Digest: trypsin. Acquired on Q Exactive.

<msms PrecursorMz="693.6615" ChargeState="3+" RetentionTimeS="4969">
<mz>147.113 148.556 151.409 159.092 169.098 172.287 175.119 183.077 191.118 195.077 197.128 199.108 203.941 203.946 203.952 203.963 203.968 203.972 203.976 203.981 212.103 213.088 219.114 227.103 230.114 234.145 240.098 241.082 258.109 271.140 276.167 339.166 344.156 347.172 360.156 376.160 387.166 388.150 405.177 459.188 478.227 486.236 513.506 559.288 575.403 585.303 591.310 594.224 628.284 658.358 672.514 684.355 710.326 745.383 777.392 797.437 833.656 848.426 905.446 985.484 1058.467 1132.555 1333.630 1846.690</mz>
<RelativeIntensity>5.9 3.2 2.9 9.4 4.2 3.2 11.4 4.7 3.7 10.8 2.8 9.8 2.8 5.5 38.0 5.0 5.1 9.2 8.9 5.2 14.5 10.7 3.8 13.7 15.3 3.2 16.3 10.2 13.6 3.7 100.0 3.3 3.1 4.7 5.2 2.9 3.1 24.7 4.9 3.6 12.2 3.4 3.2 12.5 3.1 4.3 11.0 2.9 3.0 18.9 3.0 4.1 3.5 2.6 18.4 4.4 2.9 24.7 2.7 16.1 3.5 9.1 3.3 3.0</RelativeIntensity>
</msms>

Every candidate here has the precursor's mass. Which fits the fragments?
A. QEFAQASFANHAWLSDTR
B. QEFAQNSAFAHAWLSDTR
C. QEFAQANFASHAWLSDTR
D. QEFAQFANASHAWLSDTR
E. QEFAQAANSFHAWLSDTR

E

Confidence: 0.99
Peak assignments:
m/z 159.09: imm(W)
m/z 175.12: y1
m/z 191.12: int FA-CO
m/z 219.11: int FA
m/z 230.11: a2
m/z 240.10: b2-H2O
m/z 241.08: b2-NH3
m/z 258.11: b2
m/z 271.14: int AQA
m/z 276.17: y2
m/z 344.16: int AANS
m/z 347.17: int FAQ
m/z 387.17: b3-H2O
m/z 388.15: b3-NH3
m/z 405.18: b3
m/z 459.19: b4-NH3
m/z 478.23: y4
m/z 591.31: y5
m/z 777.39: y6
m/z 848.43: y7
m/z 985.48: y8
m/z 1132.56: y9
m/z 1333.63: y11